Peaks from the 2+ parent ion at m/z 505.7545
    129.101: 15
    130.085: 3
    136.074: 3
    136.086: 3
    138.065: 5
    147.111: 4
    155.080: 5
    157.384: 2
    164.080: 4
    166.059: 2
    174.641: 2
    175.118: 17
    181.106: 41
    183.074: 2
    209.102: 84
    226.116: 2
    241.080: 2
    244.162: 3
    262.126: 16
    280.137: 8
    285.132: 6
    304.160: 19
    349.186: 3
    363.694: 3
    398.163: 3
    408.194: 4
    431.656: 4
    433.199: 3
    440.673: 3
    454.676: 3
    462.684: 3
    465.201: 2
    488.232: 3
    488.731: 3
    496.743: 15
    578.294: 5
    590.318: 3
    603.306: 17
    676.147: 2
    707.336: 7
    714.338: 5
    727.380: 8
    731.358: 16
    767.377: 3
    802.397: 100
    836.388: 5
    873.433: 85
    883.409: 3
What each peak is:
* 175.118 = y1
* 181.106 = a2
* 209.102 = b2
* 262.126 = b3-H2O
* 280.137 = b3
* 304.160 = y2
* 408.194 = b4
* 433.199 = y3
* 496.743 = parent-H2O(2+)
* 578.294 = b6
* 603.306 = y5
* 707.336 = b7
* 714.338 = y6-NH3
* 731.358 = y6
* 802.397 = y7
* 836.388 = b8
* 873.433 = y8
Interpretation: HAAQGLEER, 0.99
Modifications: none; Error: +0.3 ppm; Matched intensity: 80%

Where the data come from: The protease used was trypsin. Measured on Orbitrap Exploris 480 (HCD).